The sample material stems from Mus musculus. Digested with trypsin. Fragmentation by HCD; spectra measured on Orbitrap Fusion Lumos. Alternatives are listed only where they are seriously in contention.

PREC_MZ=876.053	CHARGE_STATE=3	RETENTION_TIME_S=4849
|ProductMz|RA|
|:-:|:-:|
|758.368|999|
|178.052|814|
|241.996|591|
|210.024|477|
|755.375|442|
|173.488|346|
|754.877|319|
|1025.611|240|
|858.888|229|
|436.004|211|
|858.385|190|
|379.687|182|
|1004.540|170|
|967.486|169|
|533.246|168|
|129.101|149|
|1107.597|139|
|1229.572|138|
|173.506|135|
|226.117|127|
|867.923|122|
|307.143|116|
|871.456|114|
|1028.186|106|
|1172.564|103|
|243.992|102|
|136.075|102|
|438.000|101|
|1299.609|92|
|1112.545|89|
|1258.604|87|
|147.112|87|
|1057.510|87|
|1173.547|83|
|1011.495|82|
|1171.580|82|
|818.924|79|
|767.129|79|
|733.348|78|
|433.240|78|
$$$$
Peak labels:
147.112,y1 +K
758.368,y6
379.687,y6++
871.456,y7 +I
1057.510,y9 +GE
1172.564,y10 +N[+0.9840]
1229.572,y11 +G
858.385,y15++
129.101,y1-H2O
533.246,b6-H2O
733.348,b8-H2O
858.888,y15++ 13C
Call: AASSSFVTC[+57.0215]PTC[+57.0215]QGN[+0.9840]GEIPQEQEK
Probability: 85%
Matched intensity: 31% | Bonds covered: 7 of 23 | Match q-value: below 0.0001 | Protein's organism: Mus musculus